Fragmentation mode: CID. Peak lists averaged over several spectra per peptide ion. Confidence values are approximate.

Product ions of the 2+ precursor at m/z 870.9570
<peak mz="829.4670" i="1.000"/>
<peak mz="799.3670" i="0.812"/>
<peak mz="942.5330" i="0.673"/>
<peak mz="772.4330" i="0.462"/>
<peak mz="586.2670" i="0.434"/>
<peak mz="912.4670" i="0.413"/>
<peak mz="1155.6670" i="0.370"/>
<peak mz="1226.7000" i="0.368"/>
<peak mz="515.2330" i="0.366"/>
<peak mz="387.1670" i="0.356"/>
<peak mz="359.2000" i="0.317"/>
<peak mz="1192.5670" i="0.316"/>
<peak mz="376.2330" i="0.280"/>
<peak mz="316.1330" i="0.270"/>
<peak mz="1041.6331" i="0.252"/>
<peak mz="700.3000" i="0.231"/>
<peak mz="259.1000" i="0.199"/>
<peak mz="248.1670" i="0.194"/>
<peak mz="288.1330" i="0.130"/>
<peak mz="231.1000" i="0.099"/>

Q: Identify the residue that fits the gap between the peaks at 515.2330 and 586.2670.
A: The match is alanine (A): gap 71.0340, residue mass 71.0371.

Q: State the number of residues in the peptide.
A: 16 amino acid residues.

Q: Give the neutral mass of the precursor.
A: Applying (m/z − 1.00728) × 2 yields 1739.899 Da.

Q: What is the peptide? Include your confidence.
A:
#1 Q(pyro)FGAQANVIGPWIQTK 0.99

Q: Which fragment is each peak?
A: y2 = 248.1670; y3 = 376.2330; y6 = 772.4330; y7 = 829.4670; y8 = 942.5330; y9 = 1041.6331; y10 = 1155.6670; y11 = 1226.7000; b2 = 259.1000; b3 = 316.1330; b4 = 387.1670; b5 = 515.2330; b6 = 586.2670; b7 = 700.3000; b8 = 799.3670; b9 = 912.4670; y3-NH3 = 359.2000; a3 = 288.1330

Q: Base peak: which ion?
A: m/z 829.4670 is identified as y7, representing the last 7 residues (GPWIQTK), charge 1+.

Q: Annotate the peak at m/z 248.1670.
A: m/z 248.1670 is due to y2, that is, the last 2 residues (TK), charge 1+.